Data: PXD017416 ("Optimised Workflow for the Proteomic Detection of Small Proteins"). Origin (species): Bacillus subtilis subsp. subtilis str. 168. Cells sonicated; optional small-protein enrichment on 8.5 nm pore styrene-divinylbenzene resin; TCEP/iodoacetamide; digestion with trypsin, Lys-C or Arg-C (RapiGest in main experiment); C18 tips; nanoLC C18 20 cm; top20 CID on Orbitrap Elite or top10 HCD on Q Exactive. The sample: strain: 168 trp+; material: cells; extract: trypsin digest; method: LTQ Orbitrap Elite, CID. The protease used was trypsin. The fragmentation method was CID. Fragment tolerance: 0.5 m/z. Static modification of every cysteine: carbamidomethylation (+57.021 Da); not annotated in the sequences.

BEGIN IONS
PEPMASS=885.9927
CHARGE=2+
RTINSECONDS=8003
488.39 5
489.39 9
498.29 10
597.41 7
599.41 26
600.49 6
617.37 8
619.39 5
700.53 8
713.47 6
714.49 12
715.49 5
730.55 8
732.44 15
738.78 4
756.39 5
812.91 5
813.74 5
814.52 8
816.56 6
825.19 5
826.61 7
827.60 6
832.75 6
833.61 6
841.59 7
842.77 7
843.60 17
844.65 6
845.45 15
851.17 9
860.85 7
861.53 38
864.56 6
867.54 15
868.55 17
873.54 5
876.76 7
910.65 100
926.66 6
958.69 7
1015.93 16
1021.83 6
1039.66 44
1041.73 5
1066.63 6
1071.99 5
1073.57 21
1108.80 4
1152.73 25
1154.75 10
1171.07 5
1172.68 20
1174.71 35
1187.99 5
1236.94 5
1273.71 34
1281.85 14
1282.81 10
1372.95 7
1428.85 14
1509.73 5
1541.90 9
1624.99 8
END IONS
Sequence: TQIFELEPLTPELIK
Confidence: 0.90
Also possible: none
Molecular formula: C83H135N17O25
Calculated mass: 1769.9815 Da
Bonds covered: 9 of 14
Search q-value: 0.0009
Protein's organism: Bacillus subtilis
Fragment matches:
599.41	y5
600.49	y5 isotope
619.39	b5
700.53	y6
714.49	b6-H2O
732.44	b6
843.60	b7-H2O
844.65	b7-H2O isotope
861.53	b7
910.65	y8
1039.66	y9
1152.73	y10
1154.75	b10-H2O
1172.68	b10
1281.85	y11
1282.81	y11 isotope
1428.85	y12
1541.90	y13
1624.99	b14